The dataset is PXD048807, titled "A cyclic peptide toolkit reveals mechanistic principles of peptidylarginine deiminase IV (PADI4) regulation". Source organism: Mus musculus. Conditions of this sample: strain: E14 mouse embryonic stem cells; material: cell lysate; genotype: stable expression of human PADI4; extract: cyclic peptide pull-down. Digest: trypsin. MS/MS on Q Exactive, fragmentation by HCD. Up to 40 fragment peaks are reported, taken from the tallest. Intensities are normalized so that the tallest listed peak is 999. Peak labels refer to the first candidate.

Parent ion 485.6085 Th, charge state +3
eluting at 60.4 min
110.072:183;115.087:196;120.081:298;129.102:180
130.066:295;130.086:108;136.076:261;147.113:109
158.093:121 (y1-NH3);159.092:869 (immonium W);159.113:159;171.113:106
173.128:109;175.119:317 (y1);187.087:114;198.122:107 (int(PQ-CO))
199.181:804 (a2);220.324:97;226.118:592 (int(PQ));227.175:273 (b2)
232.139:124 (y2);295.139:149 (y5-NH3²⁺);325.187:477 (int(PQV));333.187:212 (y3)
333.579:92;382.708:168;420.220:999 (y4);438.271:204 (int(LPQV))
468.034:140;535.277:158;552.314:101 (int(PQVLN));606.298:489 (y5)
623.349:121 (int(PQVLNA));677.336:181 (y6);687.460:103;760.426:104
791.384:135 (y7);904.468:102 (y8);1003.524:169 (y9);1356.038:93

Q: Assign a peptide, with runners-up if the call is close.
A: {"LLPQVLNAWSTGR": "99%"}

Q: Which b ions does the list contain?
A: b2.

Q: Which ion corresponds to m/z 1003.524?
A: m/z 1003.524, ion y9, the last 9 residues (VLNAWSTGR), charge 1+.

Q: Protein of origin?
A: Proline-, glutamic acid- and leucine-rich protein 1 (Pelp1, Q9DBD5), residues 402 to 414.

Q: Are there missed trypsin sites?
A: None.